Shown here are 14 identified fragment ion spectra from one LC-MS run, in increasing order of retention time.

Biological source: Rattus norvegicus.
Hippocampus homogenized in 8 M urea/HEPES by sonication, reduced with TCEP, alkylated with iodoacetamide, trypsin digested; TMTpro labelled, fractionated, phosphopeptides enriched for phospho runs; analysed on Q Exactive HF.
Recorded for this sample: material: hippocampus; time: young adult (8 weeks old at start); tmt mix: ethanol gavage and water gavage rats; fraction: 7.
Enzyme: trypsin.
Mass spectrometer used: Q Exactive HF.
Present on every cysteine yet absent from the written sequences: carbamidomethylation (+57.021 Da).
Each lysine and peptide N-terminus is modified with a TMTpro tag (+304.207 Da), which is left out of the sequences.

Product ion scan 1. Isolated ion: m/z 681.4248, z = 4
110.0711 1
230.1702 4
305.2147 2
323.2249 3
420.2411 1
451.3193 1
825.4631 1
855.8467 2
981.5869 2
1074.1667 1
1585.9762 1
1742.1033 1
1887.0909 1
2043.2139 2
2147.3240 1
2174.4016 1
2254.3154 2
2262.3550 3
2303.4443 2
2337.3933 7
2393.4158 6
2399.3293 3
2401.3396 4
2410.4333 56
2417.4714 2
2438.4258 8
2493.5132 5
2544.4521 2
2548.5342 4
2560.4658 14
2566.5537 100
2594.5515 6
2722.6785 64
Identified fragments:
305.2147 intact tag
420.2411 b1
451.3193 y1
981.5869 b3
1742.1033 y7
2174.4016 y8
2303.4443 y9
2722.6785 parent
Ranking:
1. DEKPKKEEAK, 90%
Theoretical neutral mass: 2721.6707 Da | Precursor error: -0.2 ppm

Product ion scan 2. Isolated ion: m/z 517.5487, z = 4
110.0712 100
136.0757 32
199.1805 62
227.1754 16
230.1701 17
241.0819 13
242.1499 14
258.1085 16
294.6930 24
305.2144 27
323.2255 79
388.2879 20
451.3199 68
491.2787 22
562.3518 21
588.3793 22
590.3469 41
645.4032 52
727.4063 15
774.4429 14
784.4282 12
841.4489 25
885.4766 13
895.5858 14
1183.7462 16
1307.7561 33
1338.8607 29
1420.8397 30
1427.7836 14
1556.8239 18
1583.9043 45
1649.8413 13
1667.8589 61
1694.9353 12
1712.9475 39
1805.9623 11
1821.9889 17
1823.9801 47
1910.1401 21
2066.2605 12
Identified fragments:
110.0712 imm. H
136.0757 imm. Y
294.6930 y2(2+)
305.2144 intact tag
451.3199 y1
588.3793 y2
645.4032 y3
774.4429 y4
885.4766 y5-NH3
Ranking:
1. ILQEYITQEGHK, 90%
Theoretical neutral mass: 2066.1657 Da | Precursor error: -0.0 ppm

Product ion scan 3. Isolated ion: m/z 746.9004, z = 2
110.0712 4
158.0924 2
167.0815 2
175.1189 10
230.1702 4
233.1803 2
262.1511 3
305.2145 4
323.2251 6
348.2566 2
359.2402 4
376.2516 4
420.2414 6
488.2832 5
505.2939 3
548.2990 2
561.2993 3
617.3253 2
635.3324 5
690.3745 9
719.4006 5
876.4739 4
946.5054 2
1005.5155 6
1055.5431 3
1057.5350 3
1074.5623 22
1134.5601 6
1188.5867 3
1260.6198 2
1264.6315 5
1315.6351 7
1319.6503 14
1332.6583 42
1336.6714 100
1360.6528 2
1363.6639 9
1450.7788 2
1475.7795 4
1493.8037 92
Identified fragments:
158.0924 y1-NH3
175.1189 y1
305.2145 intact tag
359.2402 y3
420.2414 b1
488.2832 y4
548.2990 b2
617.3253 y5
635.3324 b3
876.4739 b5
1005.5155 b6
1055.5431 y9-H2O
1134.5601 b7
Ranking:
1. DQSLQEELAR, 90%
Theoretical neutral mass: 1491.7854 Da | Precursor error: +0.6 ppm

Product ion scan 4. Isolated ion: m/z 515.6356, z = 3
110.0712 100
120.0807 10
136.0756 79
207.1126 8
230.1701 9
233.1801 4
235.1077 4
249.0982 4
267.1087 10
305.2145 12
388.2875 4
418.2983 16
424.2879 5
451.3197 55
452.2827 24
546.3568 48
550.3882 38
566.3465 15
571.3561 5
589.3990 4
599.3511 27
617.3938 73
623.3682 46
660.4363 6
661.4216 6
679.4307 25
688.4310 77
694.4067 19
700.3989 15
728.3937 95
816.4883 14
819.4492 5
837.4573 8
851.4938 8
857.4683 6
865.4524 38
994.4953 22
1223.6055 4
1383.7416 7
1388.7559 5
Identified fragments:
136.0756 imm. Y
207.1126 internal AY-CO
235.1077 internal AY
305.2145 intact tag
418.2983 b1
451.3197 y1
546.3568 b2
566.3465 y2
589.3990 a3
617.3938 b3
623.3682 y3
660.4363 a4
688.4310 b4
694.4067 y4
851.4938 b5
857.4683 y5
Ranking:
1. LQAAYAGDK, 99%
Theoretical neutral mass: 1543.8855 Da | Precursor error: -0.4 ppm

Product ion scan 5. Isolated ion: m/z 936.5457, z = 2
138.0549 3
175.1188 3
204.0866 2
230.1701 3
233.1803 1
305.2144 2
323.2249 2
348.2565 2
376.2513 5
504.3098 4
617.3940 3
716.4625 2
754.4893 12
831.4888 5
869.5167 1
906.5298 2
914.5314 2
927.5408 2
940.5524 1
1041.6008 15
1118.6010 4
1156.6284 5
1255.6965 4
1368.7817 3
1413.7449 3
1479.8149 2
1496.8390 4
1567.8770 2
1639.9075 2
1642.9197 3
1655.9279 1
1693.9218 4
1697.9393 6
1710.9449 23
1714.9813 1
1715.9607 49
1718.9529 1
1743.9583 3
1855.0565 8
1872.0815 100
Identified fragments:
175.1188 y1
305.2144 intact tag
348.2565 a1
376.2513 b1
504.3098 b2
617.3940 b3
716.4625 b4
754.4893 y3
831.4888 b5
869.5167 y4
914.5314 b6-H2O
927.5408 parent-H2O(2+)
940.5524 y5
1041.6008 y6
1118.6010 b8
1156.6284 y7
1255.6965 y8
1368.7817 y9
1479.8149 y10-NH3
1496.8390 y10
1872.0815 parent
Ranking:
1. AQLVDTADKFR, 99%
Theoretical neutral mass: 1871.0762 Da | Precursor error: +0.3 ppm

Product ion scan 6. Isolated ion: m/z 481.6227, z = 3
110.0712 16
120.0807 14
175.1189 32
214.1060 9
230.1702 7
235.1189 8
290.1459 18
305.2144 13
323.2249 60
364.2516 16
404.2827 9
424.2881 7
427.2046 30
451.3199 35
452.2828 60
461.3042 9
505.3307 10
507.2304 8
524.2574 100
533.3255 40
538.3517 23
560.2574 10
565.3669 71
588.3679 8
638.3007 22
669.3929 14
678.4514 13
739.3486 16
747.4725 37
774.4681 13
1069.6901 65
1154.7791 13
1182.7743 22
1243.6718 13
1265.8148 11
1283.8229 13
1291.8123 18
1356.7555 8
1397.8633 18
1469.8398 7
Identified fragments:
305.2144 intact tag
404.2827 b1
451.3199 y1
505.3307 a2
533.3255 b2
538.3517 y2
669.3929 y3
774.4681 b4
Ranking:
1. VELQMSK, 98%
Theoretical neutral mass: 1441.8460 Da | Precursor error: +0.2 ppm

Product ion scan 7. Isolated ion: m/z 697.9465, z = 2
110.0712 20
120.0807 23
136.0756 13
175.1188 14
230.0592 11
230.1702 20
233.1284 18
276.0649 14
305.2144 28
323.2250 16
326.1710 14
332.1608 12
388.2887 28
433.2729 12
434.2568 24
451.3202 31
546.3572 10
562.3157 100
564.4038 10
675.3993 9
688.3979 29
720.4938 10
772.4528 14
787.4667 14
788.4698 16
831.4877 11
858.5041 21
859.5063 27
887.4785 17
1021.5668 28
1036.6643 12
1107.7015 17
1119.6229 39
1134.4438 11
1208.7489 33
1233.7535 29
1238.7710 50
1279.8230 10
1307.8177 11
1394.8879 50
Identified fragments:
305.2144 intact tag
433.2729 b1
451.3202 y1
546.3572 b2
564.4038 y2
675.3993 b3
720.4938 y4
831.4877 b5
1394.8879 parent
Ranking:
1. QLEGVLK, 90%
Theoretical neutral mass: 1393.8790 Da | Precursor error: -0.4 ppm

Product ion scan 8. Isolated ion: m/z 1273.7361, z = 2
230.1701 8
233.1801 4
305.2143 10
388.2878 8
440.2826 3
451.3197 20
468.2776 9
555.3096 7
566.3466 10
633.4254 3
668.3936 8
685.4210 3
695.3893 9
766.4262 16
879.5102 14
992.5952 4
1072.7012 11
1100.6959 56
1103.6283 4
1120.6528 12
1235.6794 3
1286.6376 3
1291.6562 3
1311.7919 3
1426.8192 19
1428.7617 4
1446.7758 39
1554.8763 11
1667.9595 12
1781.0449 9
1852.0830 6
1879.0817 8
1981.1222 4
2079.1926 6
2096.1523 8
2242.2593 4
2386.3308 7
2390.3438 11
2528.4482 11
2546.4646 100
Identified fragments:
305.2143 intact tag
440.2826 a1
451.3197 y1
468.2776 b1
555.3096 b2
566.3466 y2
633.4254 internal SLK
668.3936 b3
695.3893 y3
766.4262 y4
879.5102 y5
992.5952 y6
1072.7012 a4
1100.6959 b4
1103.6283 y7-NH3
1120.6528 y7
1235.6794 y8
1311.7919 b6
1426.8192 b7
1428.7617 y10-H2O
1446.7758 y10
1554.8763 b8
1667.9595 b9
1781.0449 b10
1852.0830 b11
1879.0817 y11
1981.1222 b12
2079.1926 y13
2096.1523 b13
2546.4646 parent
Ranking:
1. YSLKPNDQILAEDK, 99%
Theoretical neutral mass: 2545.4573 Da | Precursor error: +0.1 ppm

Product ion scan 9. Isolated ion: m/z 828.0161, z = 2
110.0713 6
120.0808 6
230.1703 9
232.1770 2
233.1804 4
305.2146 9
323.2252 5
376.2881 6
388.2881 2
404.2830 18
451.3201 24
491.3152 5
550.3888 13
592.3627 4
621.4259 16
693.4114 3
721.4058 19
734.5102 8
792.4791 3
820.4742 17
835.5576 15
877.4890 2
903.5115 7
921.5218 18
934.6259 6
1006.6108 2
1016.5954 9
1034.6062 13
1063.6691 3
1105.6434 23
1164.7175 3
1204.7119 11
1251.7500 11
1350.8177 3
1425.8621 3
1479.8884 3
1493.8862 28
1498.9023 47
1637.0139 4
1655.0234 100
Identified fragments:
305.2146 intact tag
376.2881 a1
404.2830 b1
451.3201 y1
491.3152 b2
550.3888 y2
592.3627 b3
621.4259 y3
693.4114 a4
721.4058 b4
734.5102 y4
792.4791 a5
820.4742 b5
835.5576 y5
903.5115 b6-H2O
921.5218 b6
934.6259 y6
1006.6108 a7
1016.5954 b7-H2O
1034.6062 b7
1063.6691 y7
1105.6434 b8
1164.7175 y8
1204.7119 b9
1251.7500 y9
1655.0234 parent
Ranking:
1. VSTEVTLAVK, 99%
Theoretical neutral mass: 1654.0162 Da | Precursor error: +0.9 ppm

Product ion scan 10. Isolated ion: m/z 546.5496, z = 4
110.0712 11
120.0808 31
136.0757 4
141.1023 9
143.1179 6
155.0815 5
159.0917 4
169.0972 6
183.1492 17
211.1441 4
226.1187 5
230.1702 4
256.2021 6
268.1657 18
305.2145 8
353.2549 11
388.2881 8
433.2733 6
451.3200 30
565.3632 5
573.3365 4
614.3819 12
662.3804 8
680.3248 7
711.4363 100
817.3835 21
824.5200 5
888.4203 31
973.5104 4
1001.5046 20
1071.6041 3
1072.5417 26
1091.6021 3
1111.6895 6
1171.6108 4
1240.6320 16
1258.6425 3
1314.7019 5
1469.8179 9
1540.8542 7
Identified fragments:
110.0712 imm. H
120.0808 imm. F
305.2145 intact tag
451.3200 y1
565.3632 y2
662.3804 y3-NH3
680.3248 b3
817.3835 b4
888.4203 b5
973.5104 a6
1001.5046 b6
1072.5417 b7
1171.6108 b8
1240.6320 b9-H2O
1258.6425 b9
Ranking:
1. DMEHALAVSVFNNK, 99%
Theoretical neutral mass: 2182.1702 Da | Precursor error: -0.4 ppm

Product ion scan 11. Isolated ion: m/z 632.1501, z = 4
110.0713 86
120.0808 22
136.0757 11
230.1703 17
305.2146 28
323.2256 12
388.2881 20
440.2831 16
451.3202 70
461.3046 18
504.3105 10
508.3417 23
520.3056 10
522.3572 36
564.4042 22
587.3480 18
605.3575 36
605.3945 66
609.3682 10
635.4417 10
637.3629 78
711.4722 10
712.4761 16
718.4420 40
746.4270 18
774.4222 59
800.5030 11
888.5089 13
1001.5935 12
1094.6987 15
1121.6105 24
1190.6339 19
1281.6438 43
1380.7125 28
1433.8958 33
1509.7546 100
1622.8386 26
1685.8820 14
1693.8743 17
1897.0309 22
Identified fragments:
110.0713 imm. H
120.0808 imm. F
305.2146 intact tag
451.3202 y1
564.4042 y2
609.3682 a3
637.3629 b3
711.4722 y3
746.4270 a4
774.4222 b4
Ranking:
1. FGQHLIKPSVVFLK, 90%
Theoretical neutral mass: 2524.5715 Da | Precursor error: -0.1 ppm

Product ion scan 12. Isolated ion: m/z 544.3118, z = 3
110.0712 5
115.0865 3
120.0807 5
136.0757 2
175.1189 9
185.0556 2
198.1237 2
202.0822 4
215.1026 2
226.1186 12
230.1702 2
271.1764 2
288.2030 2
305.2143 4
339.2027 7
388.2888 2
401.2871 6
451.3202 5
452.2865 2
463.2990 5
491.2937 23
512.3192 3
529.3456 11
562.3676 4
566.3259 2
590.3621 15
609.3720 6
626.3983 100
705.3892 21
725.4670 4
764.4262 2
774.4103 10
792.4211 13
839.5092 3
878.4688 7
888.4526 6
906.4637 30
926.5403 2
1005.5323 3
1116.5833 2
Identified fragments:
175.1189 y1
198.1237 internal PQ-CO
202.0822 internal SN
215.1026 internal VD
226.1186 internal PQ
271.1764 y2-NH3
288.2030 y2
305.2143 intact tag
339.2027 internal PQI
401.2871 y3
452.2865 internal PQII
463.2990 a1
491.2937 b1
512.3192 y4-NH3
529.3456 y4
562.3676 a2
590.3621 b2
609.3720 y5-NH3
626.3983 y5
705.3892 b3
725.4670 y6
764.4262 a4
774.4103 b4-H2O
792.4211 b4
839.5092 y7
878.4688 a5
888.4526 b5-H2O
906.4637 b5
926.5403 y8
1005.5323 b6
Ranking:
1. WVDSNVPQIIR, 99%
Theoretical neutral mass: 1629.9163 Da | Precursor error: -1.7 ppm

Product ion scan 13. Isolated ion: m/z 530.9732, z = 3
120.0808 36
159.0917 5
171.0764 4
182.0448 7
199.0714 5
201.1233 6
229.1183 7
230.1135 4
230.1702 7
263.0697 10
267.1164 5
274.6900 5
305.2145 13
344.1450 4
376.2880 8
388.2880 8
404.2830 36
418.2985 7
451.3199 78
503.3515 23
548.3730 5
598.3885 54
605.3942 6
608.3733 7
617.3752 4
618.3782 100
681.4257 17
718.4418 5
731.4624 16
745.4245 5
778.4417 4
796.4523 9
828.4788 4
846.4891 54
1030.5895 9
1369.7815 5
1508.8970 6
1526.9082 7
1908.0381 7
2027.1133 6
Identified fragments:
120.0808 imm. F
201.1233 internal DL-CO
229.1183 internal DL
263.0697 internal DM(ox)
305.2145 intact tag
344.1450 internal DLD
376.2880 a1
404.2830 b1
451.3199 y1
503.3515 b2
598.3885 y2
618.3782 b3
681.4257 y3-CH4SO
731.4624 b4
745.4245 y3
796.4523 y4-CH4SO
828.4788 b5-H2O
846.4891 b5
Ranking:
1. VVDLDM(ox)FK, 99%
Theoretical neutral mass: 1589.8984 Da | Precursor error: -0.4 ppm

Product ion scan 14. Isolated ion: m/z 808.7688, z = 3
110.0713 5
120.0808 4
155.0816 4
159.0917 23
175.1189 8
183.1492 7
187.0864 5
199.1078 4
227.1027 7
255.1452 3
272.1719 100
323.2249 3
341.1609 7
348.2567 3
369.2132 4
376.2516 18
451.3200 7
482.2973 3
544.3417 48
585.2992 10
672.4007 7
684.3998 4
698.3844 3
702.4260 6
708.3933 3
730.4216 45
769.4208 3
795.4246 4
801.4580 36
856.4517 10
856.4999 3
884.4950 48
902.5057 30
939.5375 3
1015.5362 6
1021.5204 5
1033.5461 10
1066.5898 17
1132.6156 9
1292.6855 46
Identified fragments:
159.0917 imm. W
175.1189 y1
199.1078 internal PT
227.1027 internal PE
255.1452 y2-NH3
272.1719 y2
348.2567 a1
369.2132 internal PISA
376.2516 b1
482.2973 internal PISAL
544.3417 b3
585.2992 y5
698.3844 y6
702.4260 a4
730.4216 b4
769.4208 y7
801.4580 b5
856.4517 y8
884.4950 b6-H2O
902.5057 b6
1015.5362 b7-H2O
1033.5461 b7
1066.5898 y10
1132.6156 b8
1292.6855 y12
Ranking:
1. APAWATMVPEPISALPTDPR, 99%
Theoretical neutral mass: 2423.2844 Da | Precursor error: +0.1 ppm